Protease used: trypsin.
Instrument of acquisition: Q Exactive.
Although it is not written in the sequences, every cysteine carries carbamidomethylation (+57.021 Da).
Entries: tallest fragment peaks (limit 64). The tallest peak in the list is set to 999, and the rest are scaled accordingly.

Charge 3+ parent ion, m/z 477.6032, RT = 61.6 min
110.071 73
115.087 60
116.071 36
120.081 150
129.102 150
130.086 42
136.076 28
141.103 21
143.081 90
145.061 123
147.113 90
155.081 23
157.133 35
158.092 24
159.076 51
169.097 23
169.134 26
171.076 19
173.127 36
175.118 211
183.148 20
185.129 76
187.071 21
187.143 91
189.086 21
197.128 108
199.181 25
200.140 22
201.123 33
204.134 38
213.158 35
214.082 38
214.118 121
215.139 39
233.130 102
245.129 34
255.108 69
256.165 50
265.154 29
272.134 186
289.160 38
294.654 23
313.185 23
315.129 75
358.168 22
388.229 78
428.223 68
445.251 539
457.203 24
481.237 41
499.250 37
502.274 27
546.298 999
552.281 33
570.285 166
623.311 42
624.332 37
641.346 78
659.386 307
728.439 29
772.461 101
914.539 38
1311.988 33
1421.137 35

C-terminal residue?
Arginine (R)

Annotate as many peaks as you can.
115.09 → int. AA-CO
143.08 → int. AA
145.06 → b2
157.13 → int. IA-CO
158.09 → y1-NH3
159.08 → int. TG
171.08 → int. ST-H2O
175.12 → y1
185.13 → int. IA
187.14 → int. TI-CO
189.09 → int. ST
197.13 → int. TI-H2O
214.08 → b3-H2O
214.12 → int. VN
215.14 → int. TI
256.17 → int. IAA
272.13 → y2-NH3
289.16 → y2
315.13 → b4-H2O
388.23 → y3
428.22 → y4-NH3
445.25 → y4
499.25 → b6-H2O
546.30 → y5
570.29 → b7-H2O
659.39 → y6
772.46 → y7
914.54 → y9

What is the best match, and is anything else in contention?
SGSTIAAALLTGVNR
Reliability: 99%

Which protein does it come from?
Undecaprenyl-diphosphatase (uppP, A0AA87TFW6, Treponema medium), residues 167 to 181.

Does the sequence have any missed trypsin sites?
No missed cleavages.